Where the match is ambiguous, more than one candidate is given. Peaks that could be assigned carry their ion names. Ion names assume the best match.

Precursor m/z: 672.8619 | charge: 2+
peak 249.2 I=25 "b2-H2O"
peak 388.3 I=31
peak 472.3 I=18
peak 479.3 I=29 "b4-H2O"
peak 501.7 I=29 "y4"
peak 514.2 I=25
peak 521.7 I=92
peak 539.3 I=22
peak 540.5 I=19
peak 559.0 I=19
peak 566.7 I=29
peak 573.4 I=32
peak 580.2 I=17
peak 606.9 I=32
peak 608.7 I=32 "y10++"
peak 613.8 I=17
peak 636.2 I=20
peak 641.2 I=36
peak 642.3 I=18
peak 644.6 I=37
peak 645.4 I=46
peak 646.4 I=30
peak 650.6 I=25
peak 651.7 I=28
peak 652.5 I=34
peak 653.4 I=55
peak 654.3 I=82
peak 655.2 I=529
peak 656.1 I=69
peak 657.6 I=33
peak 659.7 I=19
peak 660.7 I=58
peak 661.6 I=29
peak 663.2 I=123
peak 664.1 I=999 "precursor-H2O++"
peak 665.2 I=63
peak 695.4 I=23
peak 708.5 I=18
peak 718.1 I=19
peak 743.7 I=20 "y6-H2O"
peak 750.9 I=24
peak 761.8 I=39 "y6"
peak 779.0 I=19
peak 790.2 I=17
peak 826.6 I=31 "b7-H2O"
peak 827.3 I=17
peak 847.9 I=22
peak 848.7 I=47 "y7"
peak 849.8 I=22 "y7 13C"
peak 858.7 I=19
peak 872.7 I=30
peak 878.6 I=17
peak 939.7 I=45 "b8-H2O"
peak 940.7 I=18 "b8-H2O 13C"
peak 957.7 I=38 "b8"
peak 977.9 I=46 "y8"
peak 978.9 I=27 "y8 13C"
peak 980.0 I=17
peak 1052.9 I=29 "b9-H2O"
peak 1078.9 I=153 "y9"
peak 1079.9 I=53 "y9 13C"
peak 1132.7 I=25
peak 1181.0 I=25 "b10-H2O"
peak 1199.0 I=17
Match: EHTESFLLLQK (confidence 99%)
PTMs: none
Formula: C61H97N15O19
Mass error: +0.5 ppm
Cleavages seen: 7 of 10
Source protein: ATP synthase subunit alpha (atpA, C7B2E9)
Species: Selaginella moellendorffii
Order not shown by the fragments: F6-L7, L9-K11

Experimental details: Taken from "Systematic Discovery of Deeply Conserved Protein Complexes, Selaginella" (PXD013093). The analysed material came from Selaginella moellendorffii. Recorded for this sample: run type: fraction series; material: green tissue; extract: native protein extract, size exclusion chromatography; fraction: SEC fraction 03. Cleavage enzyme: trypsin. Spectra were acquired on Orbitrap Fusion Lumos. Low-resolution MS/MS; allow 0.5 m/z on fragment masses.